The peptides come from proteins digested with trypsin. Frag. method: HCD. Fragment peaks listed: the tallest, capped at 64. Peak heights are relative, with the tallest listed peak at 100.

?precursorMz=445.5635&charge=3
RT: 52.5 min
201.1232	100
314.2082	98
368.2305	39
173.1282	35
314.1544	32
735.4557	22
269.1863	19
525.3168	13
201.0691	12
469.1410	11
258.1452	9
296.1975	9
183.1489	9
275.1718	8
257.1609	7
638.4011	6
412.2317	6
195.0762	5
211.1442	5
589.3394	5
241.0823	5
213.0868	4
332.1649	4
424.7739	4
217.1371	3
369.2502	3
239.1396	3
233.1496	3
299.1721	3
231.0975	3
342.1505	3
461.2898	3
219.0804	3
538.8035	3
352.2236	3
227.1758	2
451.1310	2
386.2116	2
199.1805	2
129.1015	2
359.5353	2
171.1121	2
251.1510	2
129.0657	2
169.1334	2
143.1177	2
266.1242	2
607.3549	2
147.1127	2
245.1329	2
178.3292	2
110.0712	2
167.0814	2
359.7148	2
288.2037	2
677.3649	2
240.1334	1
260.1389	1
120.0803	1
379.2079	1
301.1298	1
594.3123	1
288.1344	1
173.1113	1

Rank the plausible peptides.
* EEC[+125.0477]LPIIHQK (99%)

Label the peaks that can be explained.
147.1127 [y1] | 275.1718 [y2] | 412.2317 [y3] | 525.3168 [y4] | 638.4011 [y5] | 735.4557 [y6] | 368.2305 [y6²⁺] | 424.7739 [y7²⁺] | 538.8035 [y8²⁺] | 359.5353 [y8³⁺] | 129.1015 [y1-H2O] | 257.1609 [y2-H2O] | 258.1452 [y2-NH3] | 359.7148 [y6-NH3²⁺] | 594.3123 [y9-H2O²⁺] | 241.0823 [b2-H2O] | 469.1410 [b3-H2O] | 231.0975 [a2] | 379.2079 [internal-IHQ] | 461.2898 [internal-PIIH] | 110.0712 [Imm-H]